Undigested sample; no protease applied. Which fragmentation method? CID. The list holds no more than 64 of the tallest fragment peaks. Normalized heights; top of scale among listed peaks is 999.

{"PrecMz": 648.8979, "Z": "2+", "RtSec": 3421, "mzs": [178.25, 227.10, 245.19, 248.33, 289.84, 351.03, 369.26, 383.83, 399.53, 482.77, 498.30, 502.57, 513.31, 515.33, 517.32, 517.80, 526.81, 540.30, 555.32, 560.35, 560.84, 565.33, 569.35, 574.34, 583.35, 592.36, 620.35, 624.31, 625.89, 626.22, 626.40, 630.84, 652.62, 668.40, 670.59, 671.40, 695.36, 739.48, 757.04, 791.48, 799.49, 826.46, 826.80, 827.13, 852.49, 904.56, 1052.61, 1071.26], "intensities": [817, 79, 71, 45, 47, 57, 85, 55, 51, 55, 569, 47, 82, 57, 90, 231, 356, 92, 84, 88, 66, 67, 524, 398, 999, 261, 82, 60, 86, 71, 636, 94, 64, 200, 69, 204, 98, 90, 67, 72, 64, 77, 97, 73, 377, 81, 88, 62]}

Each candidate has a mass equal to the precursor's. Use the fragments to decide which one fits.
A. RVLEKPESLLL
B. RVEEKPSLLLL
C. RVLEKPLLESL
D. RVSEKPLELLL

Pick A, RVLEKPESLLL.

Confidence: 99%
Interpreted peaks:
internal PE 227.10
y2 245.19
b3 369.26
b4 498.30
b9-H2O²⁺ 517.80
b9²⁺ 526.81
internal PESLL 540.30
y5 574.34
b10²⁺ 583.35
b5 626.40
y6 671.40
y7 799.49
b7 852.49
b9 1052.61